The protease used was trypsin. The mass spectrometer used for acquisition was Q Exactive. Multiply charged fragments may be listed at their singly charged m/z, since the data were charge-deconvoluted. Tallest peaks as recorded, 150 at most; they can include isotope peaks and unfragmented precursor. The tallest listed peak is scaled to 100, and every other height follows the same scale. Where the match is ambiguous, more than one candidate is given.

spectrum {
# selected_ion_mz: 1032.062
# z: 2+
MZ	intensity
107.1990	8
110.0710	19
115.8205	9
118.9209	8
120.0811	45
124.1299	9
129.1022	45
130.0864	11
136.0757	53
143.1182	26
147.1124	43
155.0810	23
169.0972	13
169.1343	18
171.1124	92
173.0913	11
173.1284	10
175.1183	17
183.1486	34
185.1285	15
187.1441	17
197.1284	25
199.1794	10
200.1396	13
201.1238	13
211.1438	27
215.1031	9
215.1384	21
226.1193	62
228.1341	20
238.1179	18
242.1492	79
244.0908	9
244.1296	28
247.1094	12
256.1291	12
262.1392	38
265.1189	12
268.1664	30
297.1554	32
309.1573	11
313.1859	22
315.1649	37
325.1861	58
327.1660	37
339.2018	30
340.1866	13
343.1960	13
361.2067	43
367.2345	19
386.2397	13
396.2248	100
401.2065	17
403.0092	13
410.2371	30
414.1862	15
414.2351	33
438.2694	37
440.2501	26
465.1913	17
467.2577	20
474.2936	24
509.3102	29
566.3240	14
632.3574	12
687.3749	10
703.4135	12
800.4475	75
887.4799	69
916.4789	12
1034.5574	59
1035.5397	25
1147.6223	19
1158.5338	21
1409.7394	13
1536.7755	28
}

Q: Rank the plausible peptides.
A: AVAATIGANFIFSPASAIVDK
Confidence: high, 99%

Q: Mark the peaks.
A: 147.1124 y1 | 262.1392 y2 | 361.2067 y3 | 474.2936 y4 | 632.3574 y6 | 800.4475 y8 | 887.4799 y9 | 1034.5574 y10 | 1147.6223 y11 | 171.1124 b2 | 242.1492 b3 | 313.1859 b4 | 414.2351 b5 | 916.4789 b10 | 129.1022 y1-H2O | 130.0864 y1-NH3 | 244.1296 y2-H2O | 343.1960 y3-H2O | 396.2248 b5-H2O | 509.3102 b6-H2O | 566.3240 b7-H2O | 143.1182 a2 | 386.2397 a5 | 155.0810 AT-H2O internal | 169.0972 PA internal | 173.0913 AT internal | 185.1285 AI internal | 187.1441 TI-CO internal | 197.1284 TI-H2O internal | 215.1031 VD internal | 215.1384 TI internal | 238.1179 SPA-H2O internal | 256.1291 SPA internal | 327.1660 PASA internal | 440.2501 PASAI internal | 120.0811 Imm-F

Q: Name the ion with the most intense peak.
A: At m/z 396.2248: b5-H2O, corresponding to the first 5 residues (AVAAT), charge 1+ after loss of water.

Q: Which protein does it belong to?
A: Proteasome regulatory particle base subunit (DASC09_044850, A0AAV5QS84, Saccharomycopsis crataegensis), residues 214 to 234.

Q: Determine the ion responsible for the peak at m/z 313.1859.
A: The ion b4 gives the peak at m/z 313.1859; it corresponds to the first 4 residues (AVAA), charge 1+.

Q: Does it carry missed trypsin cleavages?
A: Missed cleavages: none.